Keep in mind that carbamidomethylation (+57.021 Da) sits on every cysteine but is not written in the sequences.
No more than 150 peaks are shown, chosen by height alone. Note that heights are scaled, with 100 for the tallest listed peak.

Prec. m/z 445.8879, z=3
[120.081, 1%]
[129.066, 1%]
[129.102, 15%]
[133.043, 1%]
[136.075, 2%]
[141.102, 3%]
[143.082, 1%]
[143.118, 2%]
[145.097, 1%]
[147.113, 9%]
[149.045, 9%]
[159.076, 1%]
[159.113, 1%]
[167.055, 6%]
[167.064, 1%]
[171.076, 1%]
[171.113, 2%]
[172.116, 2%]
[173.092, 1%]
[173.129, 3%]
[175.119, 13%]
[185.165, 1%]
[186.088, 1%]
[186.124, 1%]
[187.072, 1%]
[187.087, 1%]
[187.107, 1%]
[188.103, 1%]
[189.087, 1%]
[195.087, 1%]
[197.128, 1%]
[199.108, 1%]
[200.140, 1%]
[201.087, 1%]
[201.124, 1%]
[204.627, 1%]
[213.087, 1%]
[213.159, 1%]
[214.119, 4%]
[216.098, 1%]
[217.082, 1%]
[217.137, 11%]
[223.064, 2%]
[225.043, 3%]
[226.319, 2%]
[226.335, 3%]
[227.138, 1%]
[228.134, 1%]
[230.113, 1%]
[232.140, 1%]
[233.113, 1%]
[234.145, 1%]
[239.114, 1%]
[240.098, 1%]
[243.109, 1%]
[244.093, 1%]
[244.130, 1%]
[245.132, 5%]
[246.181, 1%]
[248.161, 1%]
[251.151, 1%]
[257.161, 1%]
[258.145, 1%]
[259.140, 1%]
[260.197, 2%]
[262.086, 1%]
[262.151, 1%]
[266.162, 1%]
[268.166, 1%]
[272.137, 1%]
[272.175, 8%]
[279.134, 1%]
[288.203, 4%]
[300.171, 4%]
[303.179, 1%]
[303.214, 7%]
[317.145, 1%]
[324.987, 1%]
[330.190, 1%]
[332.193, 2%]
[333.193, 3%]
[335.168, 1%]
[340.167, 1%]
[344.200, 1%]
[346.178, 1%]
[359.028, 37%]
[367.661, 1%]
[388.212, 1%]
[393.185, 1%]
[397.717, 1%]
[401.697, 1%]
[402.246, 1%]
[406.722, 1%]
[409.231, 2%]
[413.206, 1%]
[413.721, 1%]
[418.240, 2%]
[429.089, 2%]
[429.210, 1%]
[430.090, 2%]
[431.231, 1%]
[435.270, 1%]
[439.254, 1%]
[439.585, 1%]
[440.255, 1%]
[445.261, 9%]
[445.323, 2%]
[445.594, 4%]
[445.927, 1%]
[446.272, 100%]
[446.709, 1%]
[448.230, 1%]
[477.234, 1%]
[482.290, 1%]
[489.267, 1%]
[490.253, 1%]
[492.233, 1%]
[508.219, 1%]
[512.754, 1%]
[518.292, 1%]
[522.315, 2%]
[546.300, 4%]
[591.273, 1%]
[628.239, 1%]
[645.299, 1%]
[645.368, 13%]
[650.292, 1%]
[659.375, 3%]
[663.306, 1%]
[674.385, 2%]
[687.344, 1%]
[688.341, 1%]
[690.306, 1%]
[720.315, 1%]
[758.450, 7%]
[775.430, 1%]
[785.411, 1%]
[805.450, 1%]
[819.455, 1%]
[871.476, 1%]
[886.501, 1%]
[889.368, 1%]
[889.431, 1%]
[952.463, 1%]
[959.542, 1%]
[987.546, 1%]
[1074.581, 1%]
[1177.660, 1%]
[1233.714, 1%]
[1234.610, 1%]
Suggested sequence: TCSTQVHLHPR
Reliability: high, 90%
Modified residues: only the fixed ones; Chemical formula: C55H90N20O17S; Precursor error: -7.1 ppm; Bond coverage: 10 of 10; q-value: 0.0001; Source protein: Ubiquitin carboxyl-terminal hydrolase CYLD (Cyld, Q66H62); Organism: Rattus norvegicus; Measured neutral mass: 1334.642 Da
Marked peaks: 133.043 [Imm-C(cam)], 175.119 [y1+], 262.086 [b2+], 272.175 [y2+], 330.190 [y5++], 409.231 [y3+], 522.315 [y4+], 659.375 [y5+], 758.450 [y6+], 886.501 [y7+], 987.546 [y8+], 1074.581 [y9+], 1234.610 [y10+]
Another precursor seems to contribute: MLVQDKR, 2+, precursor 445.25. Ions: 245.132 [b2+], 303.214 [y2+], 344.200 [b3+], 418.240 [y3+], 546.300 [y4+], 645.368 [y5+]

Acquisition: Sample organism: Rattus norvegicus. Conditions of this sample: strain: Brown Norway; material: visual cortex. Proteins were cut into peptides with trypsin. Instrument | Orbitrap Exploris 480.